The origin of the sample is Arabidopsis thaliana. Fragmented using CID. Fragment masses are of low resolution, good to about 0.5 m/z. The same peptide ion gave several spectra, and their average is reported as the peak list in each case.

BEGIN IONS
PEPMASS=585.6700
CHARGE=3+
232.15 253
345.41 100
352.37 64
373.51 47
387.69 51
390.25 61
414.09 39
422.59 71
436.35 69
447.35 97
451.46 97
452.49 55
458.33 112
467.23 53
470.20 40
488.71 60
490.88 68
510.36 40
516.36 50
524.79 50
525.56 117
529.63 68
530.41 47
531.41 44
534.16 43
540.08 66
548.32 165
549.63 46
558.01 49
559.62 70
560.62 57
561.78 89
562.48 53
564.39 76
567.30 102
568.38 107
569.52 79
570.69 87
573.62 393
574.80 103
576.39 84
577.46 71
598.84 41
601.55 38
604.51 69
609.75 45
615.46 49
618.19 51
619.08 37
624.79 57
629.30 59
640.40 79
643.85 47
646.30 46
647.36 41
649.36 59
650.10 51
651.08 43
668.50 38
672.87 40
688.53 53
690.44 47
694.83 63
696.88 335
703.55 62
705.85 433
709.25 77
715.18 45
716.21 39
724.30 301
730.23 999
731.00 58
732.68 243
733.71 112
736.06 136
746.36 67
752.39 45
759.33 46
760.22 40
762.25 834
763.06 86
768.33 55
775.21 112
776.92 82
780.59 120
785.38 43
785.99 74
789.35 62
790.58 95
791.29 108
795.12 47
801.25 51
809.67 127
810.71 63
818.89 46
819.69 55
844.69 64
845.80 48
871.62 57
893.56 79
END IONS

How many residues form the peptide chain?
14 residues.

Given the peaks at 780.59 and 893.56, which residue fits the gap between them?
The gap comes to 112.97. The residue that fits is leucine or isoleucine (L/I), residue mass 113.08.

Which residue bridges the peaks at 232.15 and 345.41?
Between the peaks lies a gap of 113.26, matching leucine or isoleucine (L/I), for which the residue mass is 113.08.

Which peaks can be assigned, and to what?
y2 232.15; y3 345.41; y4 458.33; b8-H2O(2+) 525.56; b11-H2O(2+) 696.88; b11(2+) 705.85; b12(2+) 762.25; b5 780.59; b13(2+) 791.29; b6 893.56

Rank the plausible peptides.
[iTRAQ8plex]-FSLGAISSETLLGR
Confidence in the match: very strong, 99%

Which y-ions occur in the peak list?
y2, y3 and y4.

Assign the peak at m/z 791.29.
The ion observed at m/z 791.29 is b13(2+). It represents the first 13 residues (FSLGAISSETLLG), charge 2+.

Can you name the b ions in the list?
b5, b6, b11, b12 and b13.